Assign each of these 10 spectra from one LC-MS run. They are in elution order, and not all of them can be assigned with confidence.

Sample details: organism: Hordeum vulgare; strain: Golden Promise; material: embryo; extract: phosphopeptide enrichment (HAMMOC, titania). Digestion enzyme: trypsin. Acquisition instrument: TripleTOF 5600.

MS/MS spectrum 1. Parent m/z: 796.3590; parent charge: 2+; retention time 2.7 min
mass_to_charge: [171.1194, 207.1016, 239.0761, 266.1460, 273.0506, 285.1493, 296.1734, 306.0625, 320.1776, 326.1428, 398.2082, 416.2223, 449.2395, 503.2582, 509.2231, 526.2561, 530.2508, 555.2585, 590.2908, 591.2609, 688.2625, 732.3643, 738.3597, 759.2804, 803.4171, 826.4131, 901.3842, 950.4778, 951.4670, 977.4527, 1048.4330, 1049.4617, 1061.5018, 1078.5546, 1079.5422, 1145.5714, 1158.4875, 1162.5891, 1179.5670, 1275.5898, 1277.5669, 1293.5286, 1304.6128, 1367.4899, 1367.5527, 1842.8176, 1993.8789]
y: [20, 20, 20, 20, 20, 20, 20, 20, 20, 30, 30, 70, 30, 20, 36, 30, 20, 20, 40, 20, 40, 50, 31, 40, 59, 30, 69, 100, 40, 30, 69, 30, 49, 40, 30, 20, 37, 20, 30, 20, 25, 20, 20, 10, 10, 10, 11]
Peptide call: SLNTQFAAASST(ph)ASR (low) or SLNTQFAAASS(ph)TASR (low)
Matched peaks, taking the likeliest candidate: [(688.2625, "y(6)"), (901.3842, "y(9)"), (1048.4330, "y(10)"), (1277.5669, "y(12)"), (416.2223, "b(4)"), (503.2582, "y(5)-H3PO4"), (590.2908, "y(6)-H3PO4"), (732.3643, "y(8)-H3PO4"), (803.4171, "y(9)-H3PO4"), (950.4778, "y(10)-H3PO4"), (1078.5546, "y(11)-H3PO4"), (1158.4875, "y(11)-H2O"), (1179.5670, "y(12)-H3PO4"), (398.2082, "b(4)-H2O"), (526.2561, "b(5)-H2O"), (1061.5018, "b(11)-NH3")]

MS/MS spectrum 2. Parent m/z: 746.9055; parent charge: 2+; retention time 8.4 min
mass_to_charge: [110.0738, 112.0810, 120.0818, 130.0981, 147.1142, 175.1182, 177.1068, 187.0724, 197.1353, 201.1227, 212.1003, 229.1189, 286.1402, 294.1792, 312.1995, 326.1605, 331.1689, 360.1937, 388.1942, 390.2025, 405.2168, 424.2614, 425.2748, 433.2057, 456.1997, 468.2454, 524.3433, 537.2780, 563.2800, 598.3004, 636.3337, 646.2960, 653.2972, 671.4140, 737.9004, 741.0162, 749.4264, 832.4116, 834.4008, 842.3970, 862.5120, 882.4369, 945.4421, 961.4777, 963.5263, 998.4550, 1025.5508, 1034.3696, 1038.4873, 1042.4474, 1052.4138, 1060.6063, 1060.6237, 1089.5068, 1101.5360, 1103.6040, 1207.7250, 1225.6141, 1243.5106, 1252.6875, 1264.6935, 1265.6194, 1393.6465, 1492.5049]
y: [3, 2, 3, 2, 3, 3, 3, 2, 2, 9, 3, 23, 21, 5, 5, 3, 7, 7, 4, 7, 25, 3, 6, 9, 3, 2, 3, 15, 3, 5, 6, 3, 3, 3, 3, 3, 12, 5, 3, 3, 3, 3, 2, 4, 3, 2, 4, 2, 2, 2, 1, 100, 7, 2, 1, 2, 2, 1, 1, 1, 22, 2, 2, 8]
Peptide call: VEGFPTILVFGADK (very high)
Mods: none | Residues the ladder does not order: V1-E2, P5-T6, V9-F10, G11-D13
Matched peaks: [(147.1142, "y(1)"), (390.2025, "y(4)"), (636.3337, "y(6)"), (749.4264, "y(7)"), (862.5120, "y(8)"), (1060.6063, "y(10)"), (1264.6935, "y(12)"), (229.1189, "b(2)"), (286.1402, "b(3)"), (433.2057, "b(4)"), (1103.6040, "b(10)"), (201.1227, "a(2)"), (405.2168, "a(4)"), (737.9004, "parent-H2O^2"), (187.0724, "EG internal"), (425.2748, "PTIL internal"), (524.3433, "PTILV internal"), (671.4140, "PTILVF internal"), (120.0818, "imm(F)")]

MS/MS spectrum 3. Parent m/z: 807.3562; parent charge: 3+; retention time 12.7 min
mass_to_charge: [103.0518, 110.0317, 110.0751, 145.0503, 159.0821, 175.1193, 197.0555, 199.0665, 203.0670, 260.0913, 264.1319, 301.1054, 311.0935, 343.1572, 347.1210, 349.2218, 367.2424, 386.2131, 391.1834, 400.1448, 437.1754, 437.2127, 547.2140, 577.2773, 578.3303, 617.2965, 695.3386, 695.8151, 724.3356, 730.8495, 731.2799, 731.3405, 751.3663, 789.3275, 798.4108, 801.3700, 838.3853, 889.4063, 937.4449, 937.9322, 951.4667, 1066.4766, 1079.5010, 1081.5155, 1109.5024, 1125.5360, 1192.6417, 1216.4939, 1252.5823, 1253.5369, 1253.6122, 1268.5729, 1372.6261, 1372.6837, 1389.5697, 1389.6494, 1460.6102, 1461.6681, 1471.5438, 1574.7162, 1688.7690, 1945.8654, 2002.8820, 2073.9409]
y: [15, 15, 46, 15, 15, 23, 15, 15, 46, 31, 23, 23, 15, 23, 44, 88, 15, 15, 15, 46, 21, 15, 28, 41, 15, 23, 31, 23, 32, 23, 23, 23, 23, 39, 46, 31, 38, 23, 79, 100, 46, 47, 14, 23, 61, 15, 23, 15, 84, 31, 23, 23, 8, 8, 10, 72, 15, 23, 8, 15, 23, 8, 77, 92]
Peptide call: DSGSAEANDLAHWDLNFWSER (very high)
Mods: none | Residues the ladder does not order: D1-S2, A7-N8, D9-L10, W18-E20
Matched peaks: [(175.1193, "y(1)"), (577.2773, "y(4)"), (724.3356, "y(5)"), (838.3853, "y(6)"), (951.4667, "y(7)"), (1066.4766, "y(8)"), (1252.5823, "y(9)"), (1389.6494, "y(10)"), (730.8495, "y(11)^2"), (1688.7690, "y(13)"), (937.4449, "y(15)^2"), (2002.8820, "y(16)"), (2073.9409, "y(17)"), (1109.5024, "y(19)^2"), (203.0670, "b(2)"), (260.0913, "b(3)"), (347.1210, "b(4)"), (1372.6261, "y(10)-NH3"), (400.1448, "b(5)-H2O"), (437.2127, "DLAH internal")]

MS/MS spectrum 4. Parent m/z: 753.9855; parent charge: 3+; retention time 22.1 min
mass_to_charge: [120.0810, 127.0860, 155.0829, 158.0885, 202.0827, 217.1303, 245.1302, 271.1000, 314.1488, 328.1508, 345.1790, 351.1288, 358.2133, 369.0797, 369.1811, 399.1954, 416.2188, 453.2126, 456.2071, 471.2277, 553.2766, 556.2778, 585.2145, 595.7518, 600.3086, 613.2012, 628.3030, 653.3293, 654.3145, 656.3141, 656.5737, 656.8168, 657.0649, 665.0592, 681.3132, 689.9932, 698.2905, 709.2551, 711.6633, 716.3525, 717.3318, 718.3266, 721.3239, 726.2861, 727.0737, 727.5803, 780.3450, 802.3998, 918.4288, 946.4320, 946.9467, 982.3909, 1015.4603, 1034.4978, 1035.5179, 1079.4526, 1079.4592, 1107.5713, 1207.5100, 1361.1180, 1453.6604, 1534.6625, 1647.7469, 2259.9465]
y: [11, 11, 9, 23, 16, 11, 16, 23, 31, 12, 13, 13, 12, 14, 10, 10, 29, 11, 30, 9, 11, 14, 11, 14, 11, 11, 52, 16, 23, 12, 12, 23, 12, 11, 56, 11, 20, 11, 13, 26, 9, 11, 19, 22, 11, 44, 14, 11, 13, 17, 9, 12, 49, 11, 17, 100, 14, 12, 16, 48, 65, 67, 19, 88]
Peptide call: SNS(ph)PFIPTEQPSDYM(ox)TGHR (moderate) or S(ph)NSPFIPTEQPSDYM(ox)TGHR (very low)
Matched peaks, taking the likeliest candidate: [(780.3450, "y(6)"), (982.3909, "y(8)"), (1079.4592, "y(9)"), (1207.5100, "y(10)"), (1534.6625, "y(13)"), (1647.7469, "y(14)"), (946.4320, "y(16)^2"), (202.0827, "b(2)"), (369.0797, "b(3)"), (613.2012, "b(5)"), (726.2861, "b(6)"), (453.2126, "y(4)-NH3"), (1015.4603, "y(9)-CH4SO"), (595.7518, "y(10)-NH3^2"), (271.1000, "b(3)-H3PO4"), (628.3030, "b(6)-H3PO4"), (709.2551, "b(6)-NH3"), (698.2905, "a(6)"), (721.3239, "parent-H3PO4^3"), (2259.9465, "parent"), (328.1508, "PTE internal"), (358.2133, "PFI internal"), (456.2071, "PTEQ internal"), (120.0810, "imm(F)")]

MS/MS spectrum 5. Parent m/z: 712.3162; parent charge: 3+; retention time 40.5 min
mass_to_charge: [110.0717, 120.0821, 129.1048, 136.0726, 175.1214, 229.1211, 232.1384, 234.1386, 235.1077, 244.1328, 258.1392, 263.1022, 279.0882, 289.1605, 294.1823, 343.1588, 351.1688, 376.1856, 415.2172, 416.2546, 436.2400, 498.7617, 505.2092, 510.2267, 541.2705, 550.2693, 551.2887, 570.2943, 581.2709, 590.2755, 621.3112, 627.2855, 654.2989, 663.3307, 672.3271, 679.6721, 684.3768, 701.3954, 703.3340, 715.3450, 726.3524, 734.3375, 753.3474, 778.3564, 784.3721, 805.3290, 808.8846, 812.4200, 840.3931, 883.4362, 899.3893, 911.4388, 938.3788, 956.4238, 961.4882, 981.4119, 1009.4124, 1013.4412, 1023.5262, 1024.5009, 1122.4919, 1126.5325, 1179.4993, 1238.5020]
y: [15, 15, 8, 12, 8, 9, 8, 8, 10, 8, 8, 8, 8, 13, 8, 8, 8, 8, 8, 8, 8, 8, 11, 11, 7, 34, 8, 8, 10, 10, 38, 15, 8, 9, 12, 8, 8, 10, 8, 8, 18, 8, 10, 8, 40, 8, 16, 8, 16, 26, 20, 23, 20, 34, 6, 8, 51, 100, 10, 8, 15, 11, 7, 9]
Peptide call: S(ph)AADRGSVGGALGGDYANFGGR (low) or SAADRGS(ph)VGGALGGDYANFGGR (low)
Matched peaks, taking the likeliest candidate: [(175.1214, "y(1)"), (232.1384, "y(2)"), (289.1605, "y(3)"), (550.2693, "y(5)"), (621.3112, "y(6)"), (784.3721, "y(7)"), (899.3893, "y(8)"), (956.4238, "y(9)"), (1013.4412, "y(10)"), (1126.5325, "y(11)"), (938.3788, "b(10)"), (1009.4124, "b(11)"), (505.2092, "b(11)^2"), (1122.4919, "b(12)"), (1179.4993, "b(13)"), (590.2755, "y(12)-H2O^2"), (627.2855, "b(7)-H3PO4"), (726.3524, "b(8)-H3PO4"), (840.3931, "b(10)-H3PO4"), (911.4388, "b(11)-H3PO4"), (1024.5009, "b(12)-H3PO4"), (541.2705, "b(13)-H3PO4^2"), (981.4119, "a(11)"), (235.1077, "YA internal"), (343.1588, "LGGD internal"), (120.0821, "imm(F)")]

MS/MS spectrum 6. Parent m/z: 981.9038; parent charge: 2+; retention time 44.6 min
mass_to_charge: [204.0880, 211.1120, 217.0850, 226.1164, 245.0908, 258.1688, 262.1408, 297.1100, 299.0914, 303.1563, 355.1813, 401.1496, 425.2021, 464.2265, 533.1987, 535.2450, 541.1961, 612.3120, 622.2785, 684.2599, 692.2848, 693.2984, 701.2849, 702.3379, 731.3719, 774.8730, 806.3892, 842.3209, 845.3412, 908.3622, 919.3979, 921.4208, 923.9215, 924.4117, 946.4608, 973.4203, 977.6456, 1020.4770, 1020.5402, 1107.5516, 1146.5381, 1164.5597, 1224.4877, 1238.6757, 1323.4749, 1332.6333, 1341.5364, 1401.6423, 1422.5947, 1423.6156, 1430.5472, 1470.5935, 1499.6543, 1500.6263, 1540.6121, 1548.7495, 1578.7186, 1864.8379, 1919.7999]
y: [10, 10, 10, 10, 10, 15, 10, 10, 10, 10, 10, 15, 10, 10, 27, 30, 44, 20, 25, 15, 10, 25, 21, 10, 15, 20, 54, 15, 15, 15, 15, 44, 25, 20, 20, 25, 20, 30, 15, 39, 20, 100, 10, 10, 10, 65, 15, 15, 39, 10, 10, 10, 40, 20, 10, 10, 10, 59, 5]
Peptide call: DNSFS(ph)PAGSVDLASASDSR (high)
Mods: phosphorylation on S5 | Residues the ladder does not order: N2-F4, P6-A7, G8-S9, L12-A13, A15-R19
Matched peaks: [(535.2450, "y(5)"), (622.2785, "y(6)"), (806.3892, "y(8)"), (921.4208, "y(9)"), (1020.4770, "y(10)"), (1164.5597, "y(12)"), (1332.6333, "y(14)"), (1499.6543, "y(15)"), (924.4117, "y(18)^2"), (1341.5364, "b(13)"), (1146.5381, "y(12)-H2O"), (1548.7495, "y(16)-H3PO4"), (774.8730, "y(16)-H3PO4^2"), (533.1987, "b(5)-H3PO4"), (701.2849, "b(7)-H3PO4"), (845.3412, "b(9)-H3PO4"), (1401.6423, "b(15)-H3PO4"), (226.1164, "PAG internal")]

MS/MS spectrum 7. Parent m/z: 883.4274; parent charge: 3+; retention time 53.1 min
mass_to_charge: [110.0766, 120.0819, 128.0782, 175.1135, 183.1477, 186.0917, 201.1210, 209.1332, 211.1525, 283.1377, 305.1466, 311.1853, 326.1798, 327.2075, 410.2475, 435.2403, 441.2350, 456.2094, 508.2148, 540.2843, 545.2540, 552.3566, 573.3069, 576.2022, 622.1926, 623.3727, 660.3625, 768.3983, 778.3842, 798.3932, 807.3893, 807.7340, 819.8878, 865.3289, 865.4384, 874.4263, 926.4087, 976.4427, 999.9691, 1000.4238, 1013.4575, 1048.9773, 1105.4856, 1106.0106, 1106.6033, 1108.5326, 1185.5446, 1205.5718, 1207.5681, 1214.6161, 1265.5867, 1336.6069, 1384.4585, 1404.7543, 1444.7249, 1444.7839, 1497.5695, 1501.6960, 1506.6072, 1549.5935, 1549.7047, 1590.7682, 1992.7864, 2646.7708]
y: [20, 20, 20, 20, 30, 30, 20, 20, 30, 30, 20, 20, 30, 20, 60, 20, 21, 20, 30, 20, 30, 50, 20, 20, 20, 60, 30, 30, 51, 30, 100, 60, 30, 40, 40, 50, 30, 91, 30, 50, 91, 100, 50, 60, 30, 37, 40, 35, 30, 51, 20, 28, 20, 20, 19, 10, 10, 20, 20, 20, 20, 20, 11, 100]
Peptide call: IDPLLASGNEHPAEEVPSGINPS(ph)PK (high)
Mods: phosphorylation on S23 | Residues the ladder does not order: I1-D2, P3-L5, S7-E10, P12-E14, E15-V16, P17-N21, P22-K25
Matched peaks: [(508.2148, "y(4)"), (976.4427, "y(9)"), (1501.6960, "y(14)"), (819.8878, "y(15)^2"), (1013.4575, "y(19)^2"), (1048.9773, "y(20)^2"), (807.3893, "y(23)^3"), (623.3727, "b(6)"), (1444.7249, "b(14)"), (410.2475, "y(4)-H3PO4"), (1106.6033, "y(11)-H3PO4"), (999.9691, "y(20)-H3PO4^2"), (778.3842, "b(15)-H2O^2"), (201.1210, "a(2)")]

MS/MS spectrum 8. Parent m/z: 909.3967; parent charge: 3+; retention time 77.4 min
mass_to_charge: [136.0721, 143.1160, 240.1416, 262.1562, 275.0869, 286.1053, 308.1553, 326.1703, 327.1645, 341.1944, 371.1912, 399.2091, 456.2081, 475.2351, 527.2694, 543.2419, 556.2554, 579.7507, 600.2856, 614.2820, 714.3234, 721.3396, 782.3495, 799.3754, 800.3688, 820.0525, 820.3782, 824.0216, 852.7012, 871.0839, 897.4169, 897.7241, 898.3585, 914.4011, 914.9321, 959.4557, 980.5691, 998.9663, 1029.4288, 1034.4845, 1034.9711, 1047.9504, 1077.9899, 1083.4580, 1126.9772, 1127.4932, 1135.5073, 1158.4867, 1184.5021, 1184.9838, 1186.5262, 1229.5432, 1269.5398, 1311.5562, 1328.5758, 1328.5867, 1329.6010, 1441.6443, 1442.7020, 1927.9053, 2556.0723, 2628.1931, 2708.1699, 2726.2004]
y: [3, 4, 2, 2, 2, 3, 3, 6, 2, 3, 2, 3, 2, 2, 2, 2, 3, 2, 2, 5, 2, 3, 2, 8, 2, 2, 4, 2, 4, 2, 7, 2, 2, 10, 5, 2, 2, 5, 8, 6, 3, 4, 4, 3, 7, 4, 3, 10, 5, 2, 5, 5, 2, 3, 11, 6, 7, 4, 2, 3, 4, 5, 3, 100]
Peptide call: GISTDSAS(ph)VNC(cam)LLGLEDDNASQHSR (very high)
Mods: phosphorylation on S8 and carbamidomethylation on C11 | Residues the ladder does not order: G1-I2, S3-T4, N10-L12, G14-L15, N19-S21, S24-R25
Matched peaks: [(262.1562, "y(2)"), (399.2091, "y(3)"), (527.2694, "y(4)"), (799.3754, "y(7)"), (914.4011, "y(8)"), (1029.4288, "y(9)"), (1158.4867, "y(10)"), (579.7507, "y(10)^2"), (1328.5867, "y(12)"), (1441.6443, "y(13)"), (721.3396, "y(13)^2"), (914.9321, "y(16)^2"), (1927.9053, "y(17)"), (1047.9504, "y(18)^2"), (1083.4580, "y(19)^2"), (1126.9772, "y(20)^2"), (1184.5021, "y(21)^2"), (2556.0723, "y(23)"), (852.7012, "y(23)^3"), (898.3585, "b(9)"), (782.3495, "y(7)-NH3"), (1311.5562, "y(12)-NH3"), (998.9663, "y(18)-H3PO4^2"), (1034.4845, "y(19)-H3PO4^2"), (1077.9899, "y(20)-H3PO4^2"), (1135.5073, "y(21)-H3PO4^2"), (1229.5432, "y(23)-H3PO4^2"), (1269.5398, "y(23)-H2O^2"), (456.2081, "b(5)-H2O"), (543.2419, "b(6)-H2O"), (614.2820, "b(7)-H2O"), (800.3688, "b(9)-H3PO4"), (143.1160, "a(2)"), (1329.6010, "y(12)+i")]

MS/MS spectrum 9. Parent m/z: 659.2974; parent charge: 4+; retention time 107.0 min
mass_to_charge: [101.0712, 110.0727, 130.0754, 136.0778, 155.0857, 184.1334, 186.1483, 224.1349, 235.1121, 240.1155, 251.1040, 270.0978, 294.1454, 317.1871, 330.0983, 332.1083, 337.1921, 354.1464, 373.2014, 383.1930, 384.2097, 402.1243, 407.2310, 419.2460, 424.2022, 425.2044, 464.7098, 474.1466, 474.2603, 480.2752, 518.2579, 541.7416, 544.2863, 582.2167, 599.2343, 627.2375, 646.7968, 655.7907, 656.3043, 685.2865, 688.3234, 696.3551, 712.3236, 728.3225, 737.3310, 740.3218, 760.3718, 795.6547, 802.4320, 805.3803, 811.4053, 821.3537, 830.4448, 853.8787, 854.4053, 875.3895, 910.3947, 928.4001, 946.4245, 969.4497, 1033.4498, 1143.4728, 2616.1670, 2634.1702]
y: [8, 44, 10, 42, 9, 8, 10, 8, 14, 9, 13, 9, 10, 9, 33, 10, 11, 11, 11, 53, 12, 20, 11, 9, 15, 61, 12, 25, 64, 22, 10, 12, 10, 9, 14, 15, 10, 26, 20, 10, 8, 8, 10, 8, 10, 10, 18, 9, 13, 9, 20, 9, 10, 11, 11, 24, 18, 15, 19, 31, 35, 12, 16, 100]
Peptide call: HPRT(ph)PTSAPGIDYQSADSEHLM(ox)K (high)
Mods: phosphorylation on T4 and oxidation on M22 | Residues the ladder does not order: H1-T4, P5-A8, P9-G10, I11-D12, S18-E19, M22-K23
Matched peaks: [(294.1454, "y(2)"), (407.2310, "y(3)"), (544.2863, "y(4)"), (760.3718, "y(6)"), (875.3895, "y(7)"), (946.4245, "y(8)"), (1033.4498, "y(9)"), (853.8787, "y(15)^2"), (688.3234, "y(19)^3"), (928.4001, "b(8)"), (464.7098, "b(8)^2"), (541.7416, "b(10)^2"), (655.7907, "b(12)^2"), (737.3310, "b(13)^2"), (656.3043, "y(5)-NH3"), (474.2603, "b(4)-H3PO4"), (910.3947, "b(8)-H2O"), (646.7968, "b(12)-H2O^2"), (728.3225, "b(13)-H2O^2"), (2634.1702, "parent"), (332.1083, "DSE internal"), (383.1930, "PGID internal"), (101.0712, "imm(Q)"), (110.0727, "imm(H)"), (136.0778, "imm(Y)")]

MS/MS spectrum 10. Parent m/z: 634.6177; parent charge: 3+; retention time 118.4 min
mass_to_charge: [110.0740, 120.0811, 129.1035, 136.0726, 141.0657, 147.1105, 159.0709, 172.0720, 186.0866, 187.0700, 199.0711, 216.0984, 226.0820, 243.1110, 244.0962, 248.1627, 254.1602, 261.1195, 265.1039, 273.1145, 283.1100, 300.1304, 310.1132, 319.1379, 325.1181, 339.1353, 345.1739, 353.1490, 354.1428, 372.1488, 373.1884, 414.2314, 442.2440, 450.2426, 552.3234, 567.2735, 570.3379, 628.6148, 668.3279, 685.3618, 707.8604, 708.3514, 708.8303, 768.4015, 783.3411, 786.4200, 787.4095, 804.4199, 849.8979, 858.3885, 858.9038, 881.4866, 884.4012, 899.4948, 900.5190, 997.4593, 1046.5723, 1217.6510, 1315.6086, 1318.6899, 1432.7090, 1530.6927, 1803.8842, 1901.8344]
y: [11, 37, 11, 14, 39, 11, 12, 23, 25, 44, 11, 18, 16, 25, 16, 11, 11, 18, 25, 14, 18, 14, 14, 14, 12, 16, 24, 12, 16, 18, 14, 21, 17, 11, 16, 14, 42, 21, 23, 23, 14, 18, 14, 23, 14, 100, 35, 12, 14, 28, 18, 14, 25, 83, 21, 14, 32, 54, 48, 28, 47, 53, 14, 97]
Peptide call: ADGQNTGNFLTDRPS(ph)TK (moderate) or ADGQNTGNFLTDRPST(ph)K (very low)
Matched peaks, taking the likeliest candidate: [(147.1105, "y(1)"), (248.1627, "y(2)"), (783.3411, "y(6)"), (884.4012, "y(7)"), (997.4593, "y(8)"), (1315.6086, "y(11)"), (708.8303, "y(12)^2"), (1530.6927, "y(13)"), (858.3885, "y(15)^2"), (187.0700, "b(2)"), (244.0962, "b(3)"), (372.1488, "b(4)"), (129.1035, "y(1)-H2O"), (414.2314, "y(4)-H3PO4"), (570.3379, "y(5)-H3PO4"), (685.3618, "y(6)-H3PO4"), (786.4200, "y(7)-H3PO4"), (899.4948, "y(8)-H3PO4"), (450.2426, "y(8)-H3PO4^2"), (1046.5723, "y(9)-H3PO4"), (1217.6510, "y(11)-H3PO4"), (1318.6899, "y(12)-H3PO4"), (1432.7090, "y(13)-H3PO4"), (226.0820, "b(3)-H2O"), (354.1428, "b(4)-H2O"), (216.0984, "a(3)"), (628.6148, "parent-H2O^3"), (1901.8344, "parent"), (172.0720, "GN internal"), (186.0866, "GQ internal"), (243.1110, "QN internal"), (254.1602, "RP internal"), (300.1304, "GQN internal"), (319.1379, "GNF internal"), (120.0811, "imm(F)")]